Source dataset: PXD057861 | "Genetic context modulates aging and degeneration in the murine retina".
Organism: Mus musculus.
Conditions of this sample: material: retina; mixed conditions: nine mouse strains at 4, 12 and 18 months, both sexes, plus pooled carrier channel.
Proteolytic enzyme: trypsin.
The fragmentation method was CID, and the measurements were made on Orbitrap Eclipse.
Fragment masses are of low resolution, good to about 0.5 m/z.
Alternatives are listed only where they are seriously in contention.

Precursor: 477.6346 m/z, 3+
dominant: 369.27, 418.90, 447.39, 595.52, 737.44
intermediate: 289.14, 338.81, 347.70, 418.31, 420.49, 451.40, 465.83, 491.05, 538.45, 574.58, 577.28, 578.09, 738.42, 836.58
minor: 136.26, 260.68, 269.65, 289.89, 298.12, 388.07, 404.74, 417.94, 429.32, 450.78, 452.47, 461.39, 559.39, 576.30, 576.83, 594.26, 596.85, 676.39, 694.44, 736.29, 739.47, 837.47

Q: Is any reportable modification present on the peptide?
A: Yes; a TMTpro tag on the N-terminus and a TMTpro tag on K8.

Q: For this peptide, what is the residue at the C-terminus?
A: Lysine, written K.

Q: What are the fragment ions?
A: 451.40 = y1, 538.45 = y2, 595.52 = y3, 298.12 = y3++, 694.44 = y4, 347.70 = y4++, 429.32 = y5++, 574.58 = b3, 737.44 = b4, 369.27 = b4++, 836.58 = b5, 418.90 = b5++, 447.39 = b6++, 491.05 = b7++, 577.28 = y3-H2O, 338.81 = y4-H2O++, 420.49 = y5-H2O++, 136.26 = Imm-Y, 452.47 = y1 isotope, 578.09 = y3-H2O isotope, 738.42 = b4 isotope, 837.47 = b5 isotope

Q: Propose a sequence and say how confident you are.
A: [TMTpro]-GVLYVGSK[TMTpro] [99%]

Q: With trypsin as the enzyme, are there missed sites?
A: None.